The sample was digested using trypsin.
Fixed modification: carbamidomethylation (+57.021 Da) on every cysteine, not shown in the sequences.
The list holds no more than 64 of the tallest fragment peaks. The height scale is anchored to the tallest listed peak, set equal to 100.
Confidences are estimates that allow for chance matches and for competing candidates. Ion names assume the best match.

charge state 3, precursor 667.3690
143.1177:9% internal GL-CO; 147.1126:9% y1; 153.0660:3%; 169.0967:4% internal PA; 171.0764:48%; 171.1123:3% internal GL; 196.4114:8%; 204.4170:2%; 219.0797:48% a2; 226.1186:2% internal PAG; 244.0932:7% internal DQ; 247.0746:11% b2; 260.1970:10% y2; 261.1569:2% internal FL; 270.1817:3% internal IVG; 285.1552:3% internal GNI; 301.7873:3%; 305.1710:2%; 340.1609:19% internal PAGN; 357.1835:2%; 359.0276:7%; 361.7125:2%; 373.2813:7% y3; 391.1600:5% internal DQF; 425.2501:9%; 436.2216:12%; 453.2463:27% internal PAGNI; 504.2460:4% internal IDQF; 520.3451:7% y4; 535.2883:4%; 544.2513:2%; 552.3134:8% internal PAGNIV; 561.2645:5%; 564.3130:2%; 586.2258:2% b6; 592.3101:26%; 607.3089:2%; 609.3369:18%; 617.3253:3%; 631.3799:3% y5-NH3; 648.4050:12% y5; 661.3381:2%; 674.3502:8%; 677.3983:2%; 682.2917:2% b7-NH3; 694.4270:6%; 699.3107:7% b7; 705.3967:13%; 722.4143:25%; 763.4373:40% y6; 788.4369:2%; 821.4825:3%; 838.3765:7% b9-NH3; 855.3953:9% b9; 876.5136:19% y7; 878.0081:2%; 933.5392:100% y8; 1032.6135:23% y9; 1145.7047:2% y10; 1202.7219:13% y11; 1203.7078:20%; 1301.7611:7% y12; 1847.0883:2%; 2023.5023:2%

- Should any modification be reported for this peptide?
  No, nothing to report.

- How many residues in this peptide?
  Its length is 19 residues.

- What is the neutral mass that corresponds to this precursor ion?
  Neutral mass: 1999.085 Da; formula: (m/z − 1.00728) × 3.

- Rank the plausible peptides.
  DMPAGNIVGLVGIDQFLLK
How sure: 0.99